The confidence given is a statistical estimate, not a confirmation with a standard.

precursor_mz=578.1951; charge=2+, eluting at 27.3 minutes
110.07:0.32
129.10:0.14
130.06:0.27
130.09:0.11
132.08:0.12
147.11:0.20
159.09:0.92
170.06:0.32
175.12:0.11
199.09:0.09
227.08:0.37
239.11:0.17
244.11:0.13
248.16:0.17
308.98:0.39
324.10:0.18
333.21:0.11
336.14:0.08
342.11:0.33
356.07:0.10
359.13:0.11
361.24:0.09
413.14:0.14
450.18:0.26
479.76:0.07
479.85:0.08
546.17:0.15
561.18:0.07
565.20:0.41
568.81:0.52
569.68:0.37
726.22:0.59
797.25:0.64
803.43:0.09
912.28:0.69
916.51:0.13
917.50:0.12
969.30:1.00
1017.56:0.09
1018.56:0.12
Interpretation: WGDAC(cm)DNC(cm)R
Reliability: 99%
Mods: carboxymethylation on C5 and carboxymethylation on C8; Elemental formula: C44H62N14O19S2; Monoisotopic mass: 1154.3757 Da; Precursor error: -0.1 ppm; Cleavages seen: 8 of 8; Protein: Cartilage oligomeric matrix protein (COMP, P49747); Residues: 344-352; Species: Homo sapiens; Precursor neutral mass: 1154.376 Da
Peak labels:
159.09: Imm-W
175.12: y1
244.11: b2
336.14: y2
359.13: b3
450.18: y3
565.20: y4
569.68: parent-17^2+
726.22: y5
797.25: y6
912.28: y7
969.30: y8

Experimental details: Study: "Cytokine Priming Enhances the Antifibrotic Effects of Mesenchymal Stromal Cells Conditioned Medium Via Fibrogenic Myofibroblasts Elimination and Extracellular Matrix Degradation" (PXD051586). Sampled organism(s): Homo sapiens. Recorded for this sample: strain: adipose-derived mesenchymal stromal cells; material: conditioned medium; treatment: none (resting); extract: proteins retained on 3 kDa filter. Proteolysis: trypsin. Instrument | Orbitrap Fusion.